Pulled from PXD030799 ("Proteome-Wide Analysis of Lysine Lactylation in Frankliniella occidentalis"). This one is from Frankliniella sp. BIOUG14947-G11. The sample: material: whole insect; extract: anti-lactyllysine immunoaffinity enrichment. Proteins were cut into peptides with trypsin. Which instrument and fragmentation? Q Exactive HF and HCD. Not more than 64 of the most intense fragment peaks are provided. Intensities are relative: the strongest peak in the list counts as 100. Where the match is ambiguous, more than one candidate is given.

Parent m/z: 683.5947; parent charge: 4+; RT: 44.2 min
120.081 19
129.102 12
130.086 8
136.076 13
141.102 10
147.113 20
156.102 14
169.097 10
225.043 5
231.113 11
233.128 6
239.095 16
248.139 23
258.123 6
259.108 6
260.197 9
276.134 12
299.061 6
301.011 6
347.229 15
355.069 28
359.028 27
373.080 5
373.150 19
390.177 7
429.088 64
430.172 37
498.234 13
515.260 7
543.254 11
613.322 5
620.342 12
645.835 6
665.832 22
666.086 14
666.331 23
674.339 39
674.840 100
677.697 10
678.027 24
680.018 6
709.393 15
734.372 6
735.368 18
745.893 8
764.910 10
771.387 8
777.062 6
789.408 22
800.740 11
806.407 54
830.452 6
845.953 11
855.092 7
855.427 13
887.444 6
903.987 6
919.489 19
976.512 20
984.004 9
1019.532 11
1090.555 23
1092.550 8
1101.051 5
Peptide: APYAQYAEFLSK[Lactyl]NHRPVTQRPDA [0.90]
Modified residues: lactylation on K12
Theoretical neutral mass: 2730.3514 Da
Precursor mass error: -0.6 ppm
Share of listed intensity explained: 27%
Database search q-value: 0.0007
Source protein: Small ribosomal subunit protein uS5 (LOC113216669, A0A6J1TG23)
Position in protein: 251-273
Neutral mass: 2730.350 Da
Matched peaks:
- immonium F, 120.081
- immonium Y, 136.076
- a2+, 141.102
- b2+, 169.097
- y15+++, 613.322
- y11++, 645.835
- y22++++, 665.832
- y22++++ isotope, 666.086
- y22++++ 2nd isotope, 666.331
- y17+++, 680.018
- y18+++, 734.372
- y12++, 745.893
- y19+++, 777.062
- y13++, 789.408
- y20+++, 800.740
- y14++, 845.953
- y21+++, 855.092
- y21+++ isotope, 855.427
- y22+++, 887.444
- y15++, 919.489
- y16++, 984.004
- y17++, 1019.532
- y18-NH3++, 1092.550
- y18++, 1101.051